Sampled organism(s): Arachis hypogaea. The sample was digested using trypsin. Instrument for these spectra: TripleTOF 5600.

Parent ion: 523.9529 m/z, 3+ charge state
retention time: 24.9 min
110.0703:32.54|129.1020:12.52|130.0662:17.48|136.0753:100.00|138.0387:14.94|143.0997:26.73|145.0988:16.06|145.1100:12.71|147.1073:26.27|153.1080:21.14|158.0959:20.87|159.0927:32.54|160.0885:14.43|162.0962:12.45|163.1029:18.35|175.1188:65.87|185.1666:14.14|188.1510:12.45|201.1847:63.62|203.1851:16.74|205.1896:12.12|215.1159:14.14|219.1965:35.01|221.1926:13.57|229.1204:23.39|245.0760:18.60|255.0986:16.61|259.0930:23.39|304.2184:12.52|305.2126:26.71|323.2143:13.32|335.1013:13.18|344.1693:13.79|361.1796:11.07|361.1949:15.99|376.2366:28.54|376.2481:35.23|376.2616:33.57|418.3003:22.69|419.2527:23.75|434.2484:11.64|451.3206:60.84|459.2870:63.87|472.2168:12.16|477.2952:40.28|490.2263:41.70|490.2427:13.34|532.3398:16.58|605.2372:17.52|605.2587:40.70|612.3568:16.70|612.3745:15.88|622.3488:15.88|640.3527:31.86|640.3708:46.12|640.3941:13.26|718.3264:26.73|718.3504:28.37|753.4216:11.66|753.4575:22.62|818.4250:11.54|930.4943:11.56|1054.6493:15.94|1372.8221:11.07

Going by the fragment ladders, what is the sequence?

In neutral form, the 3+ precursor at m/z 523.9529 has a mass of 1568.837 Da.

Series: y; read from: C-terminus; start: water plus a proton (19.018):
y1 175.1188: +156.1010 = R
y(n) 361.1796: +186.0608 = a mass that would fit W, or A + D, or E + G
y(n) 490.2263: +129.0467 = E
y(n) 605.2587: +115.0324 = D
y(n) 718.3264: +113.0677 = L/I
y(n) 930.4943: +212.1679 = a mass that would fit L/I + V
The last y ion falls 639.35 short of MH+, which corresponds to a gap (residues unknown)

The b series is read from the N-terminus and starts from a proton (1.007):
b1 376.2481: +375.2408 = A with the terminal +304.21
b2 477.2952: +101.0471 = T
b3 640.3527: +163.0575 = Y

From these steps alone: [+304.2054]-ATY[212.1679]LDE[186.0608]R. L is written for L/I.

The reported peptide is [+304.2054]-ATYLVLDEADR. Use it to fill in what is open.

The gap of 212.1679 is LV, calculated 212.152.
The gap of 186.0608 is AD, calculated 186.064.
Peptide mass: 1568.835 Da (calculated).

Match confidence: 0.99
Peaks accounted for:
136.0753: Y immonium
175.1188: y1
305.2126: tag ion
361.1796: y3
376.2481: b1
459.2870: b2-H2O
472.2168: y4-H2O
477.2952: b2
490.2263: y4
605.2587: y5
612.3745: a3
622.3488: b3-H2O
640.3527: b3
718.3264: y6
753.4575: b4
930.4943: y8